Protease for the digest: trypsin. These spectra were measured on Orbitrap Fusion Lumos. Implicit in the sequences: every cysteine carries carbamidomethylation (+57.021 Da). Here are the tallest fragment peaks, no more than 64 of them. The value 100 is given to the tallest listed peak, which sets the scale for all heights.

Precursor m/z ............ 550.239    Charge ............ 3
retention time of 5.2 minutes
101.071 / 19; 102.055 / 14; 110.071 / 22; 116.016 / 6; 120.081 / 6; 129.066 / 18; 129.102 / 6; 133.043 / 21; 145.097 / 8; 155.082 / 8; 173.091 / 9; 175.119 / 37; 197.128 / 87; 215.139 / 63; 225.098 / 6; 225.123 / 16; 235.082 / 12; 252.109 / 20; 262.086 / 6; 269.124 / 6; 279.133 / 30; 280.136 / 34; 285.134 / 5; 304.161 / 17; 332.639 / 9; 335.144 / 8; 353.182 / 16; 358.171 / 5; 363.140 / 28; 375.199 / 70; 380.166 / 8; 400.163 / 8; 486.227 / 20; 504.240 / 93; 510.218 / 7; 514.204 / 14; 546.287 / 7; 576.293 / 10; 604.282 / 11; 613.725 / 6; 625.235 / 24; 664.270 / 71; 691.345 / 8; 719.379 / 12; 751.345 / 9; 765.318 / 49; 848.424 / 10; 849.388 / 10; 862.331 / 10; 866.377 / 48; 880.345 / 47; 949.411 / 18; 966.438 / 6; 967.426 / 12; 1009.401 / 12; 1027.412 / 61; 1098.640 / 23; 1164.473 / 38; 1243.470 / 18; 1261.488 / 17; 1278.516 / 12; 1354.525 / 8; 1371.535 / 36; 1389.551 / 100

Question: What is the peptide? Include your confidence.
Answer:
1. EIQNHFDTCEAER, firm

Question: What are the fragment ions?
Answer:
  175.12 y1
  304.16 y2
  375.20 y3
  504.24 y4
  664.27 y5
  332.64 y5 2+
  765.32 y6
  880.35 y7
  1027.41 y8
  1164.47 y9
  1278.52 y10
  358.17 y3-NH3
  486.23 y4-H2O
  862.33 y7-H2O
  1009.40 y8-H2O
  1261.49 y10-NH3
  1389.55 y11-NH3
  225.12 b2-H2O
  353.18 b3-H2O
  604.28 b5-H2O
  751.35 b6-H2O
  866.38 b7-H2O
  967.43 b8-H2O
  102.06 a1
  215.14 a2
  252.11 int(NH)
  262.09 int(TC)
  285.13 int(HF)
  380.17 int(QNH)
  400.16 int(HFD)
  514.20 int(NHFD)
  101.07 imm Q
  110.07 imm H
  120.08 imm F
  133.04 imm C(cam)

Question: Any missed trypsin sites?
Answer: Count: 0.

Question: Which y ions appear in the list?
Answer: y1, y2, y3, y4, y5, y6, y7, y8, y9 and y10.

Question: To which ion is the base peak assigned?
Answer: m/z 1389.551 is identified as y11-NH3, representing the last 11 residues (QNHFDTCEAER), charge 1+ after loss of ammonia.